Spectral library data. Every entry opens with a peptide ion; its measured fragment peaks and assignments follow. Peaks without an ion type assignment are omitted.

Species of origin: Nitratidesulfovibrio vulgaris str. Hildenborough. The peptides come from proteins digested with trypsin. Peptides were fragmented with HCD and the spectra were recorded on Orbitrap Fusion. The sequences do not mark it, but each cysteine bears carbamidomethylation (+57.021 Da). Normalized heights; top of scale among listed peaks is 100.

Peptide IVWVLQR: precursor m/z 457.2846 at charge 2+
BEGIN PEAKS
* 159.092: 20 = W immonium
* 175.120: 31 = y1
* 185.166: 48 = a2
* 213.161: 14 = b2
* 286.155: 8 = y2-NH3
* 342.695: 7 = y5-NH3^2+
* 416.264: 20 = y3
* 515.331: 27 = y4
* 701.413: 100 = y5
* 800.480: 8 = y6
END PEAKS
Probability: 0.98

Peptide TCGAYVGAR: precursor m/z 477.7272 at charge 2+
BEGIN PEAKS
* 133.044: 100 = C(cam) immonium
* 136.076: 31 = Y immonium
* 175.120: 68 = y1
* 283.158: 8 = y5^2+
* 301.098: 23 = b3-H2O
* 319.108: 33 = b3
* 402.246: 40 = y4
* 565.312: 99 = y5
* 636.350: 77 = y6
END PEAKS
Probability: 0.90